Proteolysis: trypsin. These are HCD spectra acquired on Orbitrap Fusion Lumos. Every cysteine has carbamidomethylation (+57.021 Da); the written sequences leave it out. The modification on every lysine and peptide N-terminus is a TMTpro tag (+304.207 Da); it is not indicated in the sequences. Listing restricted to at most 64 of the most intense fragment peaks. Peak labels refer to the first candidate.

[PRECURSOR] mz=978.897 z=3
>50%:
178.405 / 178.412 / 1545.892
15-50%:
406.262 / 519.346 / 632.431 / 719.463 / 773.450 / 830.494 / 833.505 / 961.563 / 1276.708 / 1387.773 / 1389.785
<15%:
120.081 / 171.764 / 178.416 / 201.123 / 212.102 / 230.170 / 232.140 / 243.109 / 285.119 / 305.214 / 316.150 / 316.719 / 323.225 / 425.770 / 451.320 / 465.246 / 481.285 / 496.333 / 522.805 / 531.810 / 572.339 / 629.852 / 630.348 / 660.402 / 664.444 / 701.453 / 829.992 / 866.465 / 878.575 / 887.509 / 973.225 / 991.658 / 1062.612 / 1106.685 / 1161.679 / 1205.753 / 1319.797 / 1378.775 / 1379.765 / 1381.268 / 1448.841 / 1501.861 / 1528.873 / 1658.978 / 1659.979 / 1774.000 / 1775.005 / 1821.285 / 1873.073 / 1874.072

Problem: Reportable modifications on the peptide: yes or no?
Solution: None to report.

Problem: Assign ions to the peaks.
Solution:
- 232.140: y2
- 664.444: y3
- 878.575: y5
- 991.658: y6
- 496.333: y6++
- 1106.685: y7
- 1205.753: y8
- 1319.797: y9
- 660.402: y9++
- 1448.841: y10
- 1545.892: y11
- 773.450: y11++
- 1658.978: y12
- 829.992: y12++
- 1774.000: y13
- 887.509: y13++
- 1873.073: y14
- 406.262: b1
- 519.346: b2
- 632.431: b3
- 719.463: b4
- 833.505: b5
- 961.563: b6
- 1062.612: b7
- 1161.679: b8
- 1276.708: b9
- 1389.785: b10
- 1528.873: y11-NH3
- 701.453: b4-H2O
- 973.225: prec-NH3+++
- 201.123: internal LS
- 243.109: internal NQ
- 316.150: internal TVD
- 305.214: tag ion
- 830.494: y12++ isotope
- 1659.979: y12 isotope
- 1775.005: y13 isotope
- 1874.072: y14 isotope

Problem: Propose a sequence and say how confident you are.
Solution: TILSNQTVDIPENVDITLKGR
Confidence: 0.99

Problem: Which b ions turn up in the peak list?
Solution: b1, b2, b3, b4, b5, b6, b7, b8, b9 and b10.